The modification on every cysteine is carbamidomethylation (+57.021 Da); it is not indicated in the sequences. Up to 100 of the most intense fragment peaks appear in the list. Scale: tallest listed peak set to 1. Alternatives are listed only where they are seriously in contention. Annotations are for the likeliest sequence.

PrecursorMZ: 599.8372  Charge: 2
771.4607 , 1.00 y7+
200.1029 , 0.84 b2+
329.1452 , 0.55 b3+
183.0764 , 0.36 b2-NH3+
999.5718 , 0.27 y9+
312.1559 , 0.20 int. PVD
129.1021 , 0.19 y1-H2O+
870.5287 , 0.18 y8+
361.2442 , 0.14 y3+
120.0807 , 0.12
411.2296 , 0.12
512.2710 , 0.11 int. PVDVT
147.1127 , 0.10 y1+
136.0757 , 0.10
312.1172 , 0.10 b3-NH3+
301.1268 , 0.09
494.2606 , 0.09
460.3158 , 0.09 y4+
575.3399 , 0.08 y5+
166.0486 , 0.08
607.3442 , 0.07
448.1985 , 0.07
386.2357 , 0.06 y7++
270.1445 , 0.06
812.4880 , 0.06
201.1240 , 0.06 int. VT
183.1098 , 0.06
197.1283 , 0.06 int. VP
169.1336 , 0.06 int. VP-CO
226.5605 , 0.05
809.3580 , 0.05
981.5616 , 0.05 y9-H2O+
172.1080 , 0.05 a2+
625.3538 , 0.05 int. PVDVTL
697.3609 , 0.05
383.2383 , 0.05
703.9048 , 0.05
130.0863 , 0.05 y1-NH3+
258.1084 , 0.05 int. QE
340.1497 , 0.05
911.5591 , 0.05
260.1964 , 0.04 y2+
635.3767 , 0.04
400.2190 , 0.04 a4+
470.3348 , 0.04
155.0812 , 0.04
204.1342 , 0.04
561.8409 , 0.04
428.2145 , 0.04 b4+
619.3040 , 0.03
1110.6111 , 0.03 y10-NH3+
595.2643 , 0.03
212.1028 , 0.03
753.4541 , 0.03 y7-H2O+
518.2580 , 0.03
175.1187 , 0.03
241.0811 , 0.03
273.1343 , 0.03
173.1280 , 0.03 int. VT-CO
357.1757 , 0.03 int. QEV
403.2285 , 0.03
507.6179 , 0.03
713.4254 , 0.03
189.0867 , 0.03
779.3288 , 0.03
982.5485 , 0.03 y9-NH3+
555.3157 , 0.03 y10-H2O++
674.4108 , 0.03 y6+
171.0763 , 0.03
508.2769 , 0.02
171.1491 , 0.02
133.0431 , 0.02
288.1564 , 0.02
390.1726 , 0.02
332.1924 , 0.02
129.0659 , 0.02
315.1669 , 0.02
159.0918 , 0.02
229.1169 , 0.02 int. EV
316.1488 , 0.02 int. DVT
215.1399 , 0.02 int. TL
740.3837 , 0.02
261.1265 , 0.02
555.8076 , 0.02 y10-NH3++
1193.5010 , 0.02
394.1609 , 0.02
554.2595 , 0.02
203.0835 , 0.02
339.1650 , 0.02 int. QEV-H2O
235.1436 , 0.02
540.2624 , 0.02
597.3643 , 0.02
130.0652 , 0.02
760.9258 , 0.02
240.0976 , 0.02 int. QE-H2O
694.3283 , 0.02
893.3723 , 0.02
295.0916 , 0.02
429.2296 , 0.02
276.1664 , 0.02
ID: AQEVPVDVTLK (prob. 0.99)
Elemental formula: C53H91N13O18
Theoretical neutral mass: 1197.6605 Da
Precursor mass error: -0.5 ppm
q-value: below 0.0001
Protein match: Fibronectin type-III domain-containing protein (Ferpe_1845, H9UEF3)
Species: Fervidobacterium pennivorans
Residues the ladder does not order: A1-Q2

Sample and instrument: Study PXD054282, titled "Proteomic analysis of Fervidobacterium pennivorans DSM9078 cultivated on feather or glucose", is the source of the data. Material from Fervidobacterium pennivorans DSM 9078 was analysed. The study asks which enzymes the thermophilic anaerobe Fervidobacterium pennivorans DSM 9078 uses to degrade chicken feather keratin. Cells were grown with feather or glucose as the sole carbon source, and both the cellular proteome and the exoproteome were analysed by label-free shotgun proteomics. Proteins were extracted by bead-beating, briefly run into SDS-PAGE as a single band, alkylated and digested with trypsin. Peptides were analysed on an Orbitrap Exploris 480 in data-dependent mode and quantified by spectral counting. Experimental condition: strain: DSM 9078; genome: CP003260. Digestion protease: trypsin. MS instrument: Orbitrap Exploris 480.